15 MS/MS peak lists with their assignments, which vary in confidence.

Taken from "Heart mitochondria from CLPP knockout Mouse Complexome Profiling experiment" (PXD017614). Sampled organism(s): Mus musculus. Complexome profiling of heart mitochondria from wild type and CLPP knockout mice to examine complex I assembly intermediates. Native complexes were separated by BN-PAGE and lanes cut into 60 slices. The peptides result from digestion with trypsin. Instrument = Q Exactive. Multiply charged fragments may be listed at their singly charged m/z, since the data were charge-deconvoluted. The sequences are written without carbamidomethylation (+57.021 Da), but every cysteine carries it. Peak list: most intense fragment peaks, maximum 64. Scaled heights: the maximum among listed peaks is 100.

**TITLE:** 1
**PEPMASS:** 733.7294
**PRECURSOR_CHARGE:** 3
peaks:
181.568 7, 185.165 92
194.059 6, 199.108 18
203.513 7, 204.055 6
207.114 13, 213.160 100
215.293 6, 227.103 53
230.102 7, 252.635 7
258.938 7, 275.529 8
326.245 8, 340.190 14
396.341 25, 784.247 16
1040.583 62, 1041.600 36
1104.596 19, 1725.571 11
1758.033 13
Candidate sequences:
1. VLIVSEDPELPYM[Oxidation]RPPLSK	60%
Observed mass: 2198.166 Da
Fragment matches: 185.165 (a_2) | 199.108 (int(PE-28)) | 213.160 (b_2) | 227.103 (int(PE)) | 326.245 (b_3) | 1040.583 (y_9-64) | 1104.596 (y_9)

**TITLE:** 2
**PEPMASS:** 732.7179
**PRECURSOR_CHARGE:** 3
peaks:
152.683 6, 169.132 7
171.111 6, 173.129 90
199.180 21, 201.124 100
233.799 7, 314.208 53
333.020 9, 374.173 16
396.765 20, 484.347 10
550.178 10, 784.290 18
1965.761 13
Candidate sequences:
1. LSLSENYTLSIANAKISDEK	60%
Observed mass: 2195.132 Da
Fragment matches: 173.129 (a_2) | 201.124 (b_2) | 314.208 (b_3)

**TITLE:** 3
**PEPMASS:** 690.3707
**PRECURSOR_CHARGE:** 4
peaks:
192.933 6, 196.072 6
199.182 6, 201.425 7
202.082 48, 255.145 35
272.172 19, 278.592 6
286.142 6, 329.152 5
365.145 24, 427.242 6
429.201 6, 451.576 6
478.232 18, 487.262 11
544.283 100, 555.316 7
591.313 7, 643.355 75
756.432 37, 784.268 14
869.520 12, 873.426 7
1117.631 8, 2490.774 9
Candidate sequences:
1. SNYLLNTTIAGVEEADVVLLVGTNPR	90%
Share of listed intensity explained: 81% | Observed mass: 2757.454 Da | Order not fixed by the main ion series: S1-N2, N6-V18, T23-N24, P25-R26
Fragment matches: 202.082 (b_2) | 255.145 (y_2-17) | 272.172 (y_2) | 286.142 (int(GVE)) | 365.145 (b_3) | 429.201 (int(VEEA)) | 478.232 (b_4) | 487.262 (y_4) | 544.283 (y_5) | 591.313 (b_5) | 643.355 (y_6) | 756.432 (y_7) | 869.520 (y_8)

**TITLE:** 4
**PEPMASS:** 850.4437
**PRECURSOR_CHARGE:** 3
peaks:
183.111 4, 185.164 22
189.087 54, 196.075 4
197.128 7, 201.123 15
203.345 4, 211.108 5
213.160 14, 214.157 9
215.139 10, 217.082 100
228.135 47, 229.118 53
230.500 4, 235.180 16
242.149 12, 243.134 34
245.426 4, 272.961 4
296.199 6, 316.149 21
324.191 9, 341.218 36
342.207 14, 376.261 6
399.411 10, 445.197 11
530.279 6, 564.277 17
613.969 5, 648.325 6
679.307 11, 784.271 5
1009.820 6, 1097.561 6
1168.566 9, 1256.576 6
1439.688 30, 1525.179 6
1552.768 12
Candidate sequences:
1. SEVELVQIVIDGVNYLVDCEKK	90%
Share of listed intensity explained: 79% | Observed mass: 2548.309 Da | Order not fixed by the main ion series: S1-E2, L5-V9, D11-V13, N14-V17, C19-K22
Fragment matches: 185.164 (int(LV-28)) | 189.087 (a_2) | 201.123 (int(EV-28)) | 211.108 (int(EV-18)) | 213.160 (int(LV)) | 214.157 (int(QI-28)) | 215.139 (int(EL-28)) | 217.082 (b_2) | 228.135 (int(VQ)) | 229.118 (int(EV)) | 242.149 (int(QI)) | 243.134 (int(EL)) | 316.149 (b_3) | 341.218 (int(LVQ)) | 445.197 (b_4) | 564.277 (y_4) | 679.307 (y_5) | 1168.566 (y_9) | 1439.688 (y_12) | 1552.768 (y_13)

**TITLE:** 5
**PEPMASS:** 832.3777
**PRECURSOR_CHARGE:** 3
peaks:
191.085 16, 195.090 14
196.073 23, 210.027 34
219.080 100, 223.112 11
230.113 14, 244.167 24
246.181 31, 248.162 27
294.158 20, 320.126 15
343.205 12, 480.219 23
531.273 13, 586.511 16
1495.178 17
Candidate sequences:
1. VGHGEPSDRADVVM[Oxidation]SM[Oxidation]ATDDFVK	60%
Observed mass: 2494.111 Da
Fragment matches: 246.181 (y_2) | 294.158 (b_3) | 480.219 (b_5)

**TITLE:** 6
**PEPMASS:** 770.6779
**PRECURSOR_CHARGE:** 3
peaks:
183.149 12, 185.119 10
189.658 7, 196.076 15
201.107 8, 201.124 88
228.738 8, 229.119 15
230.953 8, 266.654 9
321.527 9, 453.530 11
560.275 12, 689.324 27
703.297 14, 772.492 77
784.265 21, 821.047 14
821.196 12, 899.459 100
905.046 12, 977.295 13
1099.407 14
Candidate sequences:
1. DIFAM[Oxidation]DDKSENEPIENEAAR	60%
Observed mass: 2309.012 Da
Fragment matches: 201.124 (a_2) | 229.119 (b_2) | 560.275 (y_5) | 689.324 (y_6) | 899.459 (y_8)

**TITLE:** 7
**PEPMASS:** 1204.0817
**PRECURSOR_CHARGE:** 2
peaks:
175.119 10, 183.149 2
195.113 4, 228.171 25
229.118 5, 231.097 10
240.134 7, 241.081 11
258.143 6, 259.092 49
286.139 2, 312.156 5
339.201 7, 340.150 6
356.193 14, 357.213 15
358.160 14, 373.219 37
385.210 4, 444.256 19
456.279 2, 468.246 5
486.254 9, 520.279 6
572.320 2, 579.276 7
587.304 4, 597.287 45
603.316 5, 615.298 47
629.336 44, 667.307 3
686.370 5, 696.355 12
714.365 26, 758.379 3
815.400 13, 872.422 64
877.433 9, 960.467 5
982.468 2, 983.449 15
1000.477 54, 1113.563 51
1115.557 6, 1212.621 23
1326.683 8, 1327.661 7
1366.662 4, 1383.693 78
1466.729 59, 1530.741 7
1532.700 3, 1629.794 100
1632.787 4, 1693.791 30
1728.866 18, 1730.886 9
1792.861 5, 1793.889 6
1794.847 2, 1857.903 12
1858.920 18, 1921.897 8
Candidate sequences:
1. EEVKEVYM[Oxidation]GNVIQGGEGQAPTR	99%
Share of listed intensity explained: 94% | Observed mass: 2406.149 Da | Order not fixed by the main ion series: P20-T21
Fragment matches: 175.119 (y_1) | 228.171 (int(VK)) | 229.118 (int(EV)) | 231.097 (a_2) | 240.134 (int(KE-18)) | 241.081 (b_2-18) | 258.143 (int(KE)) | 259.092 (b_2) | 339.201 (int(EVK-18)) | 340.150 (b_3-18) | 356.193 (y_3-17) | 357.213 (int(EVK)) | 358.160 (b_3) | 373.219 (y_3) | 444.256 (y_4) | 456.279 (int(VKEV)) | 468.246 (b_4-18) | 486.254 (b_4) | 520.279 (int(KEVY)) | 572.320 (y_5) | 587.304 (a_5) | 597.287 (b_5-18) | 615.298 (b_5) | 629.336 (y_6) | 686.370 (a_6) | 696.355 (b_6-18) | 714.365 (b_6) | 758.379 (y_7) | 815.400 (y_8) | 872.422 (y_9) | 877.433 (b_7) | 960.467 (b_8-64) | 982.468 (b_18^2) | 983.449 (y_10-17) | 1000.477 (y_10) | 1113.563 (y_11) | 1212.621 (y_12) | 1326.683 (y_13) | 1366.662 (y_14-17) | 1383.693 (y_14) | 1466.729 (y_15-64) | 1530.741 (y_15) | 1629.794 (y_16-64) | 1693.791 (y_16) | 1728.866 (y_17-64) | 1792.861 (y_17) | 1857.903 (y_18-64) | 1858.920 (y_18-64 isotope) | 1921.897 (y_18)

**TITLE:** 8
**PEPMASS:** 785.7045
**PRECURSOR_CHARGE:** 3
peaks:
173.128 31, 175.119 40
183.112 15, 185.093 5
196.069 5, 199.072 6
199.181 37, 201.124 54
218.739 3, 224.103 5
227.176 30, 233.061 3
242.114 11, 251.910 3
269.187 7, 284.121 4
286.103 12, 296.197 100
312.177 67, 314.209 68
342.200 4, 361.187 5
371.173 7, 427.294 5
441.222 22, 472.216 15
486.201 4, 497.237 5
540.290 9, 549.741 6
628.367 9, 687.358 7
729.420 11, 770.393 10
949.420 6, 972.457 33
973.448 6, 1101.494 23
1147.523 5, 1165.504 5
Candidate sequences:
1. ISLLLDPGSFM[Oxidation]ESDM[Oxidation]FVEHR	99%
Share of listed intensity explained: 83% | Observed mass: 2354.092 Da | Order not fixed by the main ion series: I1-S2, L5-M11, E12-S13, D14-M15
Fragment matches: 173.128 (a_2) | 175.119 (y_1) | 183.112 (b_2-18) | 199.181 (int(LL-28)) | 201.124 (b_2) | 224.103 (int(PGS-18)) | 227.176 (int(LL)) | 242.114 (int(PGS)) | 296.197 (b_3-18) | 312.177 (y_2) | 314.209 (b_3) | 342.200 (int(LLD)) | 427.294 (b_4) | 441.222 (y_3) | 540.290 (y_4) | 687.358 (y_5) | 770.393 (y_6-64) | 949.420 (y_7) | 972.457 (y_8-64) | 1101.494 (y_9-64) | 1165.504 (y_9)

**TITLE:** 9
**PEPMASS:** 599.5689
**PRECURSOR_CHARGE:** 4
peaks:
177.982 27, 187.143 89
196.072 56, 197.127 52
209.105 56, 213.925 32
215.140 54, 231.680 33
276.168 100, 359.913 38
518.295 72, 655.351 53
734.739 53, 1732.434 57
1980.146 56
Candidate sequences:
1. TIESSTMLKQQQSFTNPTLIK	60%
Observed mass: 2394.246 Da
Fragment matches: 187.143 (y_3^2) | 197.127 (b_2-18) | 215.140 (b_2)

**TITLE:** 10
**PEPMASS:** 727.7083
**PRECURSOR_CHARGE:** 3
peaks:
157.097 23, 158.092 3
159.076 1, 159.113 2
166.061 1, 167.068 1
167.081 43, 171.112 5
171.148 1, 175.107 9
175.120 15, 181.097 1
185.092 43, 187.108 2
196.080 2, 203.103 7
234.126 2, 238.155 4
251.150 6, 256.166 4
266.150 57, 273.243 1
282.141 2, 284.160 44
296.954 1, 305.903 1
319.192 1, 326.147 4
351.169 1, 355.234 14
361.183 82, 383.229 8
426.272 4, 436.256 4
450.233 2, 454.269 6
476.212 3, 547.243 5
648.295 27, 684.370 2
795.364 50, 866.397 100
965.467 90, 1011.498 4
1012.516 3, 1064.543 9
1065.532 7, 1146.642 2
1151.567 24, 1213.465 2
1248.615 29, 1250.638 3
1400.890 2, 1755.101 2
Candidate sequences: none found
Observed mass: 2180.103 Da

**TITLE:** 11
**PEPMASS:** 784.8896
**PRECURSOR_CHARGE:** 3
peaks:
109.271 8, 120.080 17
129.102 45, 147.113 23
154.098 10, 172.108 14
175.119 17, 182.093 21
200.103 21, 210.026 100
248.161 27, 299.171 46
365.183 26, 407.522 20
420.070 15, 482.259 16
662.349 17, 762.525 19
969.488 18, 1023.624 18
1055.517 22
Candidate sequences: not identified
Observed mass: 2351.647 Da

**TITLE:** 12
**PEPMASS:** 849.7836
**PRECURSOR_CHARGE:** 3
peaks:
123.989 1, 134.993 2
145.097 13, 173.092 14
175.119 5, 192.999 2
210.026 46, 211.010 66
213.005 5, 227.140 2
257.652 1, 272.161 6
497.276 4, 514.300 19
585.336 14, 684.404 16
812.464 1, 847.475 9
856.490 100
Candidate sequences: no peptide assigned
Observed mass: 2546.329 Da

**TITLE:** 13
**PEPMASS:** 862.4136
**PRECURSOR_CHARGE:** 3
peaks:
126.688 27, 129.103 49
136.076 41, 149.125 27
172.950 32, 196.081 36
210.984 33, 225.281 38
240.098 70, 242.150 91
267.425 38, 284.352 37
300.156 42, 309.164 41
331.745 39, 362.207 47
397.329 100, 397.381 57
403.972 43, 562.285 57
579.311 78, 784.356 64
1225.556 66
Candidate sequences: no confident match
Observed mass: 2584.219 Da

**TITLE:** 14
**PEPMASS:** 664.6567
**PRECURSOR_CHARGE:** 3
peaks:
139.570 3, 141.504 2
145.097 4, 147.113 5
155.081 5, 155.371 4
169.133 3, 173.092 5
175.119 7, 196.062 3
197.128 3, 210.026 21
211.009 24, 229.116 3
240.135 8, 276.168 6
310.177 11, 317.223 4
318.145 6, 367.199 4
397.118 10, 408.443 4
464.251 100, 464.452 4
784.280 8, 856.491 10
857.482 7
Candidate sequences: no reliable match
Observed mass: 1990.948 Da

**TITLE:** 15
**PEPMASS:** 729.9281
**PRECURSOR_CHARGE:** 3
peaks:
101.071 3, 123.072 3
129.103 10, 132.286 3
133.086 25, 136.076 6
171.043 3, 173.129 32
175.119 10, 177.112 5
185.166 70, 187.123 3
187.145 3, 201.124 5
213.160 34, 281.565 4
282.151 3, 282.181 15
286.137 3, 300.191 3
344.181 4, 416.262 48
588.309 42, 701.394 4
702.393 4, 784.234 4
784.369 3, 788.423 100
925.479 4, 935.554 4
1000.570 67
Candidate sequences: no reliable match
Observed mass: 2186.762 Da